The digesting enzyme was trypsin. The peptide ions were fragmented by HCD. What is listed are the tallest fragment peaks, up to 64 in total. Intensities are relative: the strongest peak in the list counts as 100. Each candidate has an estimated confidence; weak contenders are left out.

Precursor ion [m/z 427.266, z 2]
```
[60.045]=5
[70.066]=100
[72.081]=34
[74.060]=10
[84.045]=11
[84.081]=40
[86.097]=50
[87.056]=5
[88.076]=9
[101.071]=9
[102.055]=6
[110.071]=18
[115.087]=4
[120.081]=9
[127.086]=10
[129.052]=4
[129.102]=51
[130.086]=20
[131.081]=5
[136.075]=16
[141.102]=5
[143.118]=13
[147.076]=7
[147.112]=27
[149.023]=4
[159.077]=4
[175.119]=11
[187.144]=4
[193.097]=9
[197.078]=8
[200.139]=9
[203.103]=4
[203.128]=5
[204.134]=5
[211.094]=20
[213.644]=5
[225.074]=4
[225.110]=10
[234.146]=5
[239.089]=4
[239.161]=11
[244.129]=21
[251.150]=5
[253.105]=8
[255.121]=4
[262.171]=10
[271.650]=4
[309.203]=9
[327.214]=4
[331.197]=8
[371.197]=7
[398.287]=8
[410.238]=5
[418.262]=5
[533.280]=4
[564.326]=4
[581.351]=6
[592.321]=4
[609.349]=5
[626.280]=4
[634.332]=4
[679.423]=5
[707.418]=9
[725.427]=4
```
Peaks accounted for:
  147.112 y1
  234.146 y2
  331.197 y3
  327.214 b2
  262.171 b4^2
  707.418 b6
  129.102 y1-H2O
  130.086 y1-NH3
  410.238 y4-H2O
  309.203 b2-H2O
  398.287 a3
  679.423 a6
  418.262 precursor-H2O^2
  60.045 Imm-S
  70.066 Imm-P
  72.081 Imm-V
  84.081 Imm-K-NH3
  86.097 Imm-L/I
Best hit: (cam)-RLVPPSK, more likely than not
Measured neutral mass: 852.517 Da